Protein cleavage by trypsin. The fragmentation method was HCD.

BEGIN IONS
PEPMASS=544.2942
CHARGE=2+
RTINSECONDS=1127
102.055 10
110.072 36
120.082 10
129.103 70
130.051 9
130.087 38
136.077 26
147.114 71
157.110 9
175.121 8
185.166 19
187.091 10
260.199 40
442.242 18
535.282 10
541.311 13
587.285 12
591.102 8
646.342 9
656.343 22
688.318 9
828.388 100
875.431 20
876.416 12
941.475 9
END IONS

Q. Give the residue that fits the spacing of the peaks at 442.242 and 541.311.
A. Subtraction gives 99.069, which matches the residue mass of valine (V) (99.068).

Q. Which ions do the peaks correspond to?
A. y1 +K = 147.114; y2 +I = 260.199; y6 = 646.342; b4 = 442.242; b5 +V = 541.311; b6 +N[+0.9840] = 656.343; b8 +GD = 828.388; b9 +I = 941.475; y1-H2O = 129.103; y1-NH3 = 130.087; precursor-H2O++ = 535.282

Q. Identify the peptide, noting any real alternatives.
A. RGIDVN[+0.9840]GDIK, confident

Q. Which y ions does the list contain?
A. y1, y2 and y6.

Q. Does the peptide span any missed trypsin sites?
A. Number missed: 1, directly after R1.

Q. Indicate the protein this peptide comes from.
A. Dihydrolipoyl dehydrogenase, mitochondrial (LPD1, P09624), residues 93 to 102.

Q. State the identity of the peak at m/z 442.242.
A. It is b4 at m/z 442.242: the first 4 residues (RGID), charge 1+.